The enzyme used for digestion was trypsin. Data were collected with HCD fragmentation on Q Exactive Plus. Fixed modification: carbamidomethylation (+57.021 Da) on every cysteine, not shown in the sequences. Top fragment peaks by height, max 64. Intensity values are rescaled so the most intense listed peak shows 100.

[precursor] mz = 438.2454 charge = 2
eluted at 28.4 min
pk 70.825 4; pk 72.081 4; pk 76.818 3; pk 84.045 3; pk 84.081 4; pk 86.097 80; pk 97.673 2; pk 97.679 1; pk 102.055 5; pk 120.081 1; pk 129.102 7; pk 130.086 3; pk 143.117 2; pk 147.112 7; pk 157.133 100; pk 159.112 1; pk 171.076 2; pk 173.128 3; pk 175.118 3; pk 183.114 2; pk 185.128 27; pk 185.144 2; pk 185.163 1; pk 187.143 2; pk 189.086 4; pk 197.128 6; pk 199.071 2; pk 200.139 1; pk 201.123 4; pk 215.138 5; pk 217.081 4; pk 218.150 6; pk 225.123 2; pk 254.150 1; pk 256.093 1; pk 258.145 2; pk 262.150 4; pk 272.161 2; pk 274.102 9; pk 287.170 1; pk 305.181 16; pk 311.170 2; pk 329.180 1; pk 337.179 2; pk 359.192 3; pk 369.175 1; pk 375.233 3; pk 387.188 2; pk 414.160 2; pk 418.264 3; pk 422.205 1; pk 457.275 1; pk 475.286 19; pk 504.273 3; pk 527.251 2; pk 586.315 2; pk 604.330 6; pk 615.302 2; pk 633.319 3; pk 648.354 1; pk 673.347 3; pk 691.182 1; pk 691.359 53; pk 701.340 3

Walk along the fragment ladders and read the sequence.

The precursor has m/z 438.2454 and charge 2+, which gives a neutral mass of 874.476 Da.

y ladder from the C-terminus, baseline water + proton = 19.018:
y1 147.112: +128.094 = K
y2 218.150: +71.038 = A
y3 305.181: +87.031 = S
y4 418.264: +113.083 = L/I
y5 475.286: +57.022 = G
y6 604.330: +129.044 = E
y7 691.359: +87.029 = S
Last y ion to MH+: 184.12 = tentatively A + L/I, order unknown

Beginning at a proton (1.007), read the b ions from the N-terminus:
b2 185.128: +184.121 = tentatively A + L/I, order unknown
b3 272.161: +87.033 = S

Partial sequence: <184.121>SEGLSAK. L is written for L/I.

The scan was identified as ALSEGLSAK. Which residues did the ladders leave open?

The gap of 184.121 is AL, calculated 184.121.
Calculated mass 874.476 Da; observed 874.476 Da.

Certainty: confident
Ions assigned:
ion	m/z
imm E-H2O	84.045
imm K-NH3	84.081
imm L/I	86.097
imm E	102.055
y1-H2O	129.102
y1-NH3	130.086
y1	147.112
a2	157.133
b2	185.128
internal-SE-CO	189.086
internal-SE-H2O	199.071
y2-H2O	200.139
y2-NH3	201.123
internal-SE	217.081
y2	218.150
b3-H2O	254.150
internal-SEG-H2O	256.093
internal-GLS	258.145
b3	272.161
internal-SEG	274.102
y3-H2O	287.170
y3	305.181
internal-GLSA	329.180
y7-H2O++	337.179
internal-LSEG	387.188
y4	418.264
y5-H2O	457.275
y5	475.286
y6-H2O	586.315
y6	604.330
y7-H2O	673.347
y7	691.359